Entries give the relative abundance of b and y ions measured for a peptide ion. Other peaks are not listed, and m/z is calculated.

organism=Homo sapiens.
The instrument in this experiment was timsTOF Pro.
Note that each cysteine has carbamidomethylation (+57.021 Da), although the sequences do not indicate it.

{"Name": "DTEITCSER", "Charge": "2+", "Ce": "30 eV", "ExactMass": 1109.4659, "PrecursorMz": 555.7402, "peakList": [[346.124,0.58,"b3"],[391.194,0.53,"y3"],[459.209,0.73,"b4"],[551.224,0.93,"y4"],[652.272,0.79,"y5"],[765.356,1.00,"y6"],[894.399,0.79,"y7"]]}

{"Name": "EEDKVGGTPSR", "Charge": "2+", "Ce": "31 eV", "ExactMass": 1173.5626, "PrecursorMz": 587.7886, "peakList": [[359.204,0.42,"y3"],[517.273,0.42,"y5"],[574.294,0.64,"y6"],[601.283,0.40,"b5"],[658.304,0.62,"b6"],[673.363,1.00,"y7"]]}

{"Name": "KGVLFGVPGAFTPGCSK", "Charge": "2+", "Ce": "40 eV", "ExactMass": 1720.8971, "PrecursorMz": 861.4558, "peakList": [[285.192,0.99,"b3"],[398.276,0.45,"b4"],[545.345,0.66,"b5"],[548.250,0.37,"y5"],[602.366,0.53,"b6"],[701.434,1.00,"b7"],[796.366,0.62,"y7"],[855.509,0.64,"b9"],[926.546,0.72,"b10"],[1021.477,0.53,"y10"],[1174.662,0.40,"b12"],[1177.567,0.44,"y12"],[1437.719,0.36,"y14"],[1536.788,0.55,"y15"]]}

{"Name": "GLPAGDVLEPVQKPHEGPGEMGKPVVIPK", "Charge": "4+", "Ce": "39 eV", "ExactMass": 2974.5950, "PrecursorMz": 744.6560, "peakList": [[244.166,0.66,"y2"],[484.802,0.07,"y9^2"],[652.439,0.47,"y6"],[654.871,0.70,"y13^2"],[719.392,0.63,"y14^2"],[780.534,0.54,"y7"],[836.448,0.37,"y16^2"],[837.556,0.56,"y8"],[939.989,0.76,"b19^2"],[968.596,0.37,"y9"],[1014.059,0.46,"y19^2"],[1062.585,0.92,"y20^2"],[1127.107,0.41,"y21^2"],[1162.589,1.00,"b23^2"],[1437.777,0.42,"y14"],[1574.836,0.26,"y15"]]}

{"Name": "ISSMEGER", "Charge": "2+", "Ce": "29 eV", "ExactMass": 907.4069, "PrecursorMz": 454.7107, "peakList": [[288.155,0.36,"b3"],[361.183,0.39,"y3"],[490.226,0.26,"y4"],[548.238,0.30,"b5"],[621.266,0.32,"y5"],[708.298,1.00,"y6"],[795.330,0.70,"y7"]]}

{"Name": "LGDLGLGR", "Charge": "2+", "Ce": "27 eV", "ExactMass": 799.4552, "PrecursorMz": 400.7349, "peakList": [[286.140,0.69,"b3"],[399.224,0.18,"b4"],[402.246,0.52,"y4"],[515.330,0.30,"y5"],[630.357,0.61,"y6"],[687.378,1.00,"y7"]]}

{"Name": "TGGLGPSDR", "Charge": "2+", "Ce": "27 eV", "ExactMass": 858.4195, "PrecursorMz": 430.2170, "peakList": [[377.178,0.48,"y3"],[474.231,0.52,"y4"],[531.252,1.00,"y5"],[570.288,0.62,"b7"],[644.336,0.60,"y6"],[685.315,0.57,"b8"],[701.358,0.98,"y7"],[758.379,0.75,"y8"]]}

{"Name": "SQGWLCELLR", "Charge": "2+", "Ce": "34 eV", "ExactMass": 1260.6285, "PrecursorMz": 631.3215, "peakList": [[273.119,0.76,"b3"],[288.203,0.98,"y2"],[401.287,0.85,"y3"],[459.199,0.32,"b4"],[530.330,0.91,"y4"],[572.283,0.69,"b5"],[690.360,0.84,"y5"],[803.444,0.92,"y6"],[989.524,0.30,"y7"],[1046.545,1.00,"y8"]]}

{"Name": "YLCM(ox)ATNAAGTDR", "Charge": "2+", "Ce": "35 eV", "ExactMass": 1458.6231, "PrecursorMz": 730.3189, "peakList": [[277.155,0.59,"b2"],[437.185,0.86,"b3"],[519.252,0.58,"y5"],[876.417,0.77,"y9"],[1023.452,0.49,"y10"],[1183.483,1.00,"y11"],[1296.567,0.21,"y12"]]}

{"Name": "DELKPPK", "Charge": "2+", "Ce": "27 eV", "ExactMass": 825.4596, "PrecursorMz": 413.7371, "peakList": [[244.166,1.00,"y2"],[245.077,0.90,"b2"],[341.218,0.75,"y3"],[358.161,0.26,"b3"],[469.313,0.81,"y4"],[486.256,0.87,"b4"],[582.397,0.78,"y5"],[583.309,0.66,"b5"]]}

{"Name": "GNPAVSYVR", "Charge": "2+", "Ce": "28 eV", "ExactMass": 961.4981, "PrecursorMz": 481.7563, "peakList": [[269.124,0.08,"b3"],[274.187,0.10,"y2"],[340.162,0.01,"b4"],[437.251,0.07,"y3"],[524.283,0.71,"y4"],[623.351,1.00,"y5"],[694.388,0.50,"y6"],[791.441,0.52,"y7"]]}

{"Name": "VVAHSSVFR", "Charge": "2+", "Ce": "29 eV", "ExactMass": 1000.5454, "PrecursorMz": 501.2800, "peakList": [[407.240,0.93,"b4"],[508.288,0.94,"y4"],[581.304,0.36,"b6"],[595.320,0.84,"y5"],[732.379,0.63,"y6"],[803.416,0.10,"y7"],[902.484,1.00,"y8"]]}

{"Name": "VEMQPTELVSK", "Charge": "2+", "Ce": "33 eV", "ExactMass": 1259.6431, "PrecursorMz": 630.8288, "peakList": [[360.159,0.21,"b3"],[446.297,0.42,"y4"],[488.217,0.31,"b4"],[575.340,0.27,"y5"],[676.388,0.16,"y6"],[773.440,1.00,"y7"],[901.499,0.17,"y8"],[928.444,0.08,"b8"],[1032.539,0.40,"y9"],[1161.582,0.13,"y10"]]}

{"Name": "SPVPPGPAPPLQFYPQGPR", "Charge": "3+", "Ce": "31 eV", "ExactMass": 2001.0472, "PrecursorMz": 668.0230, "peakList": [[381.213,0.73,"b4"],[554.305,0.44,"y5"],[601.819,1.00,"y10^2"],[703.377,0.74,"b8"],[717.368,0.55,"y6"],[800.430,0.72,"b9"],[859.954,0.63,"y16^2"],[864.436,0.71,"y7"],[992.495,0.49,"y8"],[1010.567,0.47,"b11"],[1105.579,0.42,"y9"],[1138.625,0.41,"b12"],[1202.632,0.53,"y10"],[1448.757,0.50,"b14"]]}